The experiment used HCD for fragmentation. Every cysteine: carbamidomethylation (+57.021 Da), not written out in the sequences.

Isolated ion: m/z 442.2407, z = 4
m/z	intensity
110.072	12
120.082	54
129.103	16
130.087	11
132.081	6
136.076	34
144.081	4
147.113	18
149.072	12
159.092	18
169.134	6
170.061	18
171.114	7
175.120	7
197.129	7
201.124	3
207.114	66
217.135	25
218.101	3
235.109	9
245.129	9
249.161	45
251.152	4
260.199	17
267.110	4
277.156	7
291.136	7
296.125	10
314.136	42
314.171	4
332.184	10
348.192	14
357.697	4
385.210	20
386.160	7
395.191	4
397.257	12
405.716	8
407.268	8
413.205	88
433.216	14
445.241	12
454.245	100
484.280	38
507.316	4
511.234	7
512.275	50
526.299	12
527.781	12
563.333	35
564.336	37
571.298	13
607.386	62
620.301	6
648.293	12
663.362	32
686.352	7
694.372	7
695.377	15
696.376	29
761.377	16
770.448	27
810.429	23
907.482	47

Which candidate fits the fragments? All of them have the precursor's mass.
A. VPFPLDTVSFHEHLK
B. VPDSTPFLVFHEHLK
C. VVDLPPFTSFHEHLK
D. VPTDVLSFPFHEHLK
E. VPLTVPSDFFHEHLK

Answer: D
Looking at matched b and y ions, we get 9 for A, 9 for B, 9 for C, 15 for D and 10 for E.

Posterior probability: 0.99
Peak annotations: [(110.072, "Imm-H"), (120.082, "Imm-F"), (129.103, "y1-H2O+"), (130.087, "y1-NH3+"), (147.113, "y1+"), (169.134, "a2+"), (197.129, "b2+"), (201.124, "int LS"), (207.114, "int SF-CO"), (217.135, "int FP-CO"), (235.109, "int SF"), (245.129, "int FP"), (251.152, "int HL"), (260.199, "y2+"), (267.110, "int HE"), (296.125, "int PTD-H2O"), (314.136, "int PTD"), (332.184, "y5++"), (348.192, "int LSF"), (385.210, "a4+"), (395.191, "b4-H2O+"), (397.257, "y3+"), (405.716, "y6++"), (413.205, "b4+"), (445.241, "y7-H2O++"), (454.245, "y7++"), (484.280, "a5+"), (511.234, "int PFHE"), (512.275, "b5+"), (526.299, "y4+"), (527.781, "y8++"), (571.298, "y9++"), (648.293, "int PFHEH"), (663.362, "y5+"), (761.377, "int PFHEHL"), (810.429, "y6+"), (907.482, "y7+")]